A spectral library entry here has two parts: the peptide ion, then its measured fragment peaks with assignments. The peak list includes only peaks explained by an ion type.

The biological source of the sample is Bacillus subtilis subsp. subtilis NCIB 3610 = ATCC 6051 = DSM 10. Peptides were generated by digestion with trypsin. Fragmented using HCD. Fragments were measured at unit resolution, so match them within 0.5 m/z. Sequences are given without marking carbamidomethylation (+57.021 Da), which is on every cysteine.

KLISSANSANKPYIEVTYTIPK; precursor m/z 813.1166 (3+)
[
224.2[7] "b2-H2O"
225.1[8] "b2-NH3"
226.1[34] "y2-H2O"
242.2[7] "b2"
244.2[100] "y2"
355.3[15] "b3"
357.2[7] "y3"
529.2[5] "b5"
600.2[6] "b6"
621.2[5] "y5"
722.3[6] "y6"
801.3[6] "b8"
950.4[7] "y8"
951.4[6] "y8 isotope"
986.4[9] "b10"
1063.6[6] "y9"
]
Estimated probability: 0.99